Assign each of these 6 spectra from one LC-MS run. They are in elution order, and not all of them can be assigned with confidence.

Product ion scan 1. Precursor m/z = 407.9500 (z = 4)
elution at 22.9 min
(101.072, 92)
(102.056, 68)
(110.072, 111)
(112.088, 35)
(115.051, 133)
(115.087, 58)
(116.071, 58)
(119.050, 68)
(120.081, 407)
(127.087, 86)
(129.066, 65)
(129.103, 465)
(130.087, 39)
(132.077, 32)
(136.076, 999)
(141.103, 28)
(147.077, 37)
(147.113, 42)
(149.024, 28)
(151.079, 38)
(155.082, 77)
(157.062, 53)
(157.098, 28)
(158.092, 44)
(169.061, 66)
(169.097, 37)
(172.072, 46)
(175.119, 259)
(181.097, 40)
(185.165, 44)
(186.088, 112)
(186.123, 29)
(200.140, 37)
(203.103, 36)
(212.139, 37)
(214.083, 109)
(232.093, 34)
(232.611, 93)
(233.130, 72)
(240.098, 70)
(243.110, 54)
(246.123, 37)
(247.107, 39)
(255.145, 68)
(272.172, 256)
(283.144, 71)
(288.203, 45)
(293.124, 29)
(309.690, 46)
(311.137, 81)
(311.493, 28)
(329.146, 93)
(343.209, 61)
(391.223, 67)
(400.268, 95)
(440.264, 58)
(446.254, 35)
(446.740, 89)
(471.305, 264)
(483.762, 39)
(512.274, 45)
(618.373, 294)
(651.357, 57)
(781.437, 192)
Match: SSGPYGGGGQYFAKPR
ID confidence: 99%
Next best: n/a
Cleavages seen: 10 of 15
Peak labels:
136.076 imm(Y)
120.081 imm(F)
618.373 y5
471.305 y4
175.119 y1
272.172 y2
781.437 y6
115.051 internal GG
186.088 internal GQ
214.083 b3-18
400.268 y3
329.146 b4
101.072 imm(Q)
446.740 y7-17(2+)
127.087 internal GP-28
311.137 b4-18
155.082 internal GP
255.145 y2-17
391.223 y6(2+)
243.110 internal GGQ
157.062 b2-18
172.072 internal GGG
309.690 y5(2+)
512.274 y9(2+)
158.092 y1-17
483.762 y8(2+)
147.077 a2
200.140 internal AK
112.088 imm(R-17)
232.093 b3

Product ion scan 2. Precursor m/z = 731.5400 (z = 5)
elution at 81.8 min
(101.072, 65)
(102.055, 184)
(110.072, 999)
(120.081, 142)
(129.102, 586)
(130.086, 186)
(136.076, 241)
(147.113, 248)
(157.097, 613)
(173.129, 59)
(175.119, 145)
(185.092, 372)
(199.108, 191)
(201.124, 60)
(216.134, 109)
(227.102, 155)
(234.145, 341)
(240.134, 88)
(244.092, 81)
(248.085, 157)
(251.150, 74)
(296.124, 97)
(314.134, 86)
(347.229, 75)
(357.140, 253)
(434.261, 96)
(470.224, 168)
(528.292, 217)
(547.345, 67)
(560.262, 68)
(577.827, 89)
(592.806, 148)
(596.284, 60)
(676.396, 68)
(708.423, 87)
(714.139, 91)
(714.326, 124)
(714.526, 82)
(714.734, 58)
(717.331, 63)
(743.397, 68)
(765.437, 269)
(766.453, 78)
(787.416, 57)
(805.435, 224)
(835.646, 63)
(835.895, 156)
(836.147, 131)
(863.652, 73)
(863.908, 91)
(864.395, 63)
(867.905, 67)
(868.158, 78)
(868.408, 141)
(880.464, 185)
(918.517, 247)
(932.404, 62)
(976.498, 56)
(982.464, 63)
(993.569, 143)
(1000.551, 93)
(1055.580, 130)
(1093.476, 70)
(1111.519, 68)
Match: SPEGEQ[Deamidated]EDRPGLHAYEKEDSDEVHLEELSLSK
ID confidence: 80%
Next best: SPEGEQEDRPGLHAYEKEDSDEVHLEELSLSK with an M+1 precursor (10%)
Peak labels (best match):
110.072 imm(H)
157.097 a2
129.102 y1-18
185.092 b2
234.145 y2
147.113 y1
918.517 y8
136.076 imm(Y)
805.435 y7
528.292 y9(2+)
199.108 internal PE-28
130.086 y1-17
102.055 imm(E)
227.102 internal PE
1055.580 y9
216.134 y2-18
296.124 b3-18
434.261 y4
714.139 y31(5+)
577.827 y10(2+)
314.134 b3
347.229 y3
251.150 internal LH
676.396 y6
547.345 y5
201.124 internal LS
173.129 internal LS-28
787.416 y7-18

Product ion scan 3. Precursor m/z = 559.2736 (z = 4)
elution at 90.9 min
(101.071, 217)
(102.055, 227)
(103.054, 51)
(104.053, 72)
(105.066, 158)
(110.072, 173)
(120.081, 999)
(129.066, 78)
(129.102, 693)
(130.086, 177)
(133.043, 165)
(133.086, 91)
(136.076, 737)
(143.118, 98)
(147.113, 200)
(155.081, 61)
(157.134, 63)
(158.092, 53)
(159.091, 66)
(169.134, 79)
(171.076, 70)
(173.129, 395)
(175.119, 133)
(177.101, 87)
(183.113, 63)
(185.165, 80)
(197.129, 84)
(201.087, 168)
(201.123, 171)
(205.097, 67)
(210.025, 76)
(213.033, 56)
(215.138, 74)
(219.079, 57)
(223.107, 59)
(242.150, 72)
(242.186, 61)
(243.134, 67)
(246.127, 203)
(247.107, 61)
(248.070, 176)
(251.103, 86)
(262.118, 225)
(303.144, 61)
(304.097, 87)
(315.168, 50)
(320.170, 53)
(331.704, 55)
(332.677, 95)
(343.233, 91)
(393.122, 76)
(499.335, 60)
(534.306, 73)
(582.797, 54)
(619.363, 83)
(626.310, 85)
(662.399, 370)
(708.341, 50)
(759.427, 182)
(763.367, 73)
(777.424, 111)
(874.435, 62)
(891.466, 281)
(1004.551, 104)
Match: LKDMGFQYSC[Carbamidomethyl]INDYRPVK
ID confidence: 99%
Next best: n/a
Cleavages seen: 10 of 17
Peak labels:
120.081 imm(F)
136.076 imm(Y)
129.102 y1-18
662.399 y5
891.466 y7
101.071 imm(Q)
147.113 y1
130.086 y1-17
248.070 internal SC[Carbamidomethyl]
133.043 imm(C(cam))
777.424 y6
1004.551 y8
343.233 y3
177.101 internal GF-28
304.097 internal DMG
251.103 internal YS
626.310 y10(2+)
197.129 internal PV
169.134 internal PV-28
104.053 imm(M)
205.097 internal GF
874.435 y7-17
242.186 b2
499.335 y4
223.107 internal YS-28
331.704 y5(2+)
582.797 y9(2+)
320.170 internal YR

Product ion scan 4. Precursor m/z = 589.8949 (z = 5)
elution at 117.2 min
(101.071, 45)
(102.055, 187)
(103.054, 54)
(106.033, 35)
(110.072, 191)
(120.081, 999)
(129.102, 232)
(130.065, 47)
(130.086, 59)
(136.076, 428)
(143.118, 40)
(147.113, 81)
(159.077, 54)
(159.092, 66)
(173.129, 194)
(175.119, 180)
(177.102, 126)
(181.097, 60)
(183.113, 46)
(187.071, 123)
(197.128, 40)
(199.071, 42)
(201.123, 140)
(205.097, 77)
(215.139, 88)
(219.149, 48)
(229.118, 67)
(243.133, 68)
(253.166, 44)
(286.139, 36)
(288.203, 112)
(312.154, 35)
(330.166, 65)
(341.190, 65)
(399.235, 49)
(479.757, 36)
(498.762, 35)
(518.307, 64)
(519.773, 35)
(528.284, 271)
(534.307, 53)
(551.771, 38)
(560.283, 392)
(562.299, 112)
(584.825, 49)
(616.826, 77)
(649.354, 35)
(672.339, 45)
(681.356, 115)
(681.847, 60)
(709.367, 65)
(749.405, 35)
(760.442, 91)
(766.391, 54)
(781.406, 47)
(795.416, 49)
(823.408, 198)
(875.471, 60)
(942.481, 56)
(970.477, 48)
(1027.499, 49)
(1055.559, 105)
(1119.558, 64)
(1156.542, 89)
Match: IREYFGGFGEVESIELPM[Oxidation]DNKTNKR
ID confidence: 99%
Next best: n/a
Cleavages seen: 15 of 24
Peak labels:
120.081 imm(F)
136.076 imm(Y)
560.283 y9(2+)
528.284 y9-64(2+)
823.408 b7
173.129 internal SI-28
102.055 imm(E)
175.119 y1
201.123 internal SI
177.102 internal FG-28
187.071 internal GE
562.299 b4
1055.559 y9-64
760.442 y6
1156.542 b10
215.139 internal IE-28
616.826 y10(2+)
205.097 internal FG
243.133 internal IE
229.118 internal EV
709.367 b5
330.166 internal ESI
518.307 y4
1119.558 y9
875.471 y7
942.481 a8
159.077 internal GE-28
766.391 b6
534.307 a4
1027.499 b9
795.416 a7
584.825 y10-64(2+)
399.235 b3
970.477 b8
781.406 y13(2+)
183.113 internal SI-18
672.339 y11-18(2+)
253.166 b2-17
551.771 y9-17(2+)
286.139 internal GEV
749.405 y13-64(2+)
312.154 internal ESI-18

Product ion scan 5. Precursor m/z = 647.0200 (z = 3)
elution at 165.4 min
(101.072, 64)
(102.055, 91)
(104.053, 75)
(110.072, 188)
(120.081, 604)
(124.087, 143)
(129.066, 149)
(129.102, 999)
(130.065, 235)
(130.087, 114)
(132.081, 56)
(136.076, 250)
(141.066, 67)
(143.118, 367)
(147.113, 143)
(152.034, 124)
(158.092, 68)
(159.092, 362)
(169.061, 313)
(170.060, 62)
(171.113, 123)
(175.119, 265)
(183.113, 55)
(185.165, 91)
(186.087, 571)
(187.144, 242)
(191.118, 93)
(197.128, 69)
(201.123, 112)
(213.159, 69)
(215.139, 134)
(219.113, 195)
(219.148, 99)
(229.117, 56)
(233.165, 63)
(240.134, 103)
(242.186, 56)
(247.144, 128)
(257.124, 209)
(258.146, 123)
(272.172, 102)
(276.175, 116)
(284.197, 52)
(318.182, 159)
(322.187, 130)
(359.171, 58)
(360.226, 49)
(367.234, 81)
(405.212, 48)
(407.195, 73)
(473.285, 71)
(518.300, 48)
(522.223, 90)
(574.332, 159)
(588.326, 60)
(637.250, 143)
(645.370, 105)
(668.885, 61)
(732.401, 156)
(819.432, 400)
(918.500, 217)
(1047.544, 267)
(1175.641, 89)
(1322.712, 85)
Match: GQAFVIFKEVSSATNALR with an M+1 precursor
ID confidence: 90%
Next best: n/a
Cleavages seen: 12 of 17
Peak labels:
120.081 imm(F)
186.087 b2
819.432 y8
169.061 b2-17
1047.544 y10
175.119 y1
918.500 y9
257.124 b3
318.182 internal AFV
574.332 y5
732.401 y7
645.370 y6
102.055 imm(E)
1175.641 y11
1322.712 y12
473.285 y4
158.092 a2
101.072 imm(Q)
588.326 y11(2+)
360.226 internal FVI
405.212 internal FKE
518.300 internal IFKE

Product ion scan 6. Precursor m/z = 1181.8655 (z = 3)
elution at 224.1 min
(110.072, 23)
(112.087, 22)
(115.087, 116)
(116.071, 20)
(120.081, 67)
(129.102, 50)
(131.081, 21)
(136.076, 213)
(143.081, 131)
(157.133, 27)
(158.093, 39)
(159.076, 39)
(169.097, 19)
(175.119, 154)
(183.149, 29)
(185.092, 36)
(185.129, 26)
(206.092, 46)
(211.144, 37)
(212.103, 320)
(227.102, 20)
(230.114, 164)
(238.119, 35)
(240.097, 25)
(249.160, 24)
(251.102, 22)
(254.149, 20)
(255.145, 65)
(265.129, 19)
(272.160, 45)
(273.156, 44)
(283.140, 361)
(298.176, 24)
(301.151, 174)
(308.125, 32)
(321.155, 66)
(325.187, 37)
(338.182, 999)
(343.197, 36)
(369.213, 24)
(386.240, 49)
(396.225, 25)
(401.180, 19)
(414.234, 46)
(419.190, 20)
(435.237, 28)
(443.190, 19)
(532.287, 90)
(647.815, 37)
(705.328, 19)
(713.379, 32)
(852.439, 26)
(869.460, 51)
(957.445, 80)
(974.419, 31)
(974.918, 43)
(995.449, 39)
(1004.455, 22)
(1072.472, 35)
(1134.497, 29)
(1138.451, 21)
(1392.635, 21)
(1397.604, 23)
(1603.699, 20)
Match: AASAIYSGYIFDYDYYRDDFYDRLFDYR
ID confidence: 90%
Next best: n/a
Cleavages seen: 9 of 27
Peak labels:
338.182 y2
283.140 b4-18
212.103 b3-18
136.076 imm(Y)
301.151 b4
230.114 b3
175.119 y1
143.081 b2
115.087 a2
532.287 internal DRLF
120.081 imm(F)
321.155 y2-17
869.460 y6
386.240 a5
414.234 b5
272.160 internal SAI
273.156 a4
159.076 internal AS
158.093 y1-17
995.449 y14-17(2+)
647.815 y9(2+)
343.197 internal ASAI
308.125 internal YSG
1134.497 y16-17(2+)
435.237 y6(2+)
157.133 internal AI-28
852.439 y6-17
185.129 internal AI
396.225 b5-18
251.102 internal YS
112.087 imm(R-17)
131.081 internal AS-28
254.149 internal SAI-18
1603.699 b26(2+)
705.328 y10(2+)

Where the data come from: The material is from Homo sapiens. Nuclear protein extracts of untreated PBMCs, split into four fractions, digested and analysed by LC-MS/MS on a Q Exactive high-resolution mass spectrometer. Sample conditions: material: peripheral blood mononuclear cells; treatment: untreated control; extract: nuclear proteins; method: Q Exactive LC-MS/MS. The proteins were cleaved with trypsin. The data were collected using HCD fragmentation.